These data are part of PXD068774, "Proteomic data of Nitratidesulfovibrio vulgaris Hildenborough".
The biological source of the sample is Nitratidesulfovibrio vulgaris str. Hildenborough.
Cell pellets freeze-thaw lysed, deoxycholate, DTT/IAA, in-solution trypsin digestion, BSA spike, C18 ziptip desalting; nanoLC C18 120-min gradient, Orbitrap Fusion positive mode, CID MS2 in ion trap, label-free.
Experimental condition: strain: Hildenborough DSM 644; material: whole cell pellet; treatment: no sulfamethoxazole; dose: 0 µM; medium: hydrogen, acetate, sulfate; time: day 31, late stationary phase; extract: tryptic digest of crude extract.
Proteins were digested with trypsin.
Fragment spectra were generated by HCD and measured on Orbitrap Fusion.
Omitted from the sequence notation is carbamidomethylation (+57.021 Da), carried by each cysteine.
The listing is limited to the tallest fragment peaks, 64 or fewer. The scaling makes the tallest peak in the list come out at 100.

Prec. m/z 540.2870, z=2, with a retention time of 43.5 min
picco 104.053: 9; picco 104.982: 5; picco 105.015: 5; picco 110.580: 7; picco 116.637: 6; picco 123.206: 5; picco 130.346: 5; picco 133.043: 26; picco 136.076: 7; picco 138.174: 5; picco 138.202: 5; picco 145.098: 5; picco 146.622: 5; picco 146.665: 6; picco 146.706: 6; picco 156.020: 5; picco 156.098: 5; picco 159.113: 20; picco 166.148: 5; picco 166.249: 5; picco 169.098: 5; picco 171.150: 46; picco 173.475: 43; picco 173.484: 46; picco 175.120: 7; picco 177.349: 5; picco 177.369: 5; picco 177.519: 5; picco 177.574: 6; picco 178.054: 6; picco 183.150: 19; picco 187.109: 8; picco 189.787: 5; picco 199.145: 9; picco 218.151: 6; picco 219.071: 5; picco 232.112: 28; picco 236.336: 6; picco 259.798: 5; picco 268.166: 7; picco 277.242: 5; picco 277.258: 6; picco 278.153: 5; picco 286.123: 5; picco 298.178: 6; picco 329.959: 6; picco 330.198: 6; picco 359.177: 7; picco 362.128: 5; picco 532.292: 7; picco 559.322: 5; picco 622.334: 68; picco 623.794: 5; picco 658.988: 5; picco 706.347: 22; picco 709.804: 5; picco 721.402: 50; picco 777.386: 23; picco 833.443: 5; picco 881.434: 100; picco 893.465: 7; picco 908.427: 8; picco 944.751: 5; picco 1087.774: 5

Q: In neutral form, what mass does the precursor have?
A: Using (m/z − 1.00728) × 2, the mass is 1078.559 Da.

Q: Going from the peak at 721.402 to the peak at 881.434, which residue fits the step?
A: Here the gap is 160.032, a match for cysteine (C) with carbamidomethylation with its residue mass of 160.031.

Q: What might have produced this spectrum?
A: VVCVGLNYR [98%]

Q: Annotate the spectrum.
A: y1+ (175.120), y5+ (622.334), y6+ (721.402), y7+ (881.434), b2+ (199.145), b3+ (359.177), a2+ (171.150), immonium C(cam) (133.043), immonium Y (136.076)

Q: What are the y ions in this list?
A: y1, y5, y6 and y7.

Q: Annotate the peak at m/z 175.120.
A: The m/z 175.120 peak is y1+, meaning the last residue (R), charge 1+.